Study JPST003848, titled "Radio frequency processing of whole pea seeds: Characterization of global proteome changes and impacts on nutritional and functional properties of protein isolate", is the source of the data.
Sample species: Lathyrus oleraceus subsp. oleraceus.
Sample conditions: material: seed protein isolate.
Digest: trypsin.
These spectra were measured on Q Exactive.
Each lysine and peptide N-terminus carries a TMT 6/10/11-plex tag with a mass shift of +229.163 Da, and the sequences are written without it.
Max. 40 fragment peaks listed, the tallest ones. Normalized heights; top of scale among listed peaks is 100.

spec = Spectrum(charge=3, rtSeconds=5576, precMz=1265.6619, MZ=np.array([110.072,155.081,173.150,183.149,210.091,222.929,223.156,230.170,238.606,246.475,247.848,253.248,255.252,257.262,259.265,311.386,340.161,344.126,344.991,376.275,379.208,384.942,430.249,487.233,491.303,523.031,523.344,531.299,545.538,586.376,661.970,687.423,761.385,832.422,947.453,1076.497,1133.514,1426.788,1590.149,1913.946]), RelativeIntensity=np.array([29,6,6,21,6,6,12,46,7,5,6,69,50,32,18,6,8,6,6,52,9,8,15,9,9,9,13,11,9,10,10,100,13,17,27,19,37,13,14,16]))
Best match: AETETADEGPIVTEVDIQHIVSSWTGIPVDK
Match probability: 90%
Theoretical neutral mass: 3793.9668 Da; Precursor error: -0.8 ppm; Bonds covered: 10 of 30; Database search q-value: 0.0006; Measured neutral mass: 3793.964 Da; Order taken from the database: A1-E2, E4-T5, P10-I27, P28-V29
Matched peaks:
m/z 110.072: immonium H
m/z 155.081: internal-GP
m/z 230.170: cleaved tag
m/z 376.275: y1
m/z 379.208: internal-IQH
m/z 430.249: b2
m/z 491.303: y2
m/z 531.299: b3
m/z 687.423: y4
m/z 761.385: b5
m/z 832.422: b6
m/z 947.453: b7
m/z 1076.497: b8
m/z 1133.514: b9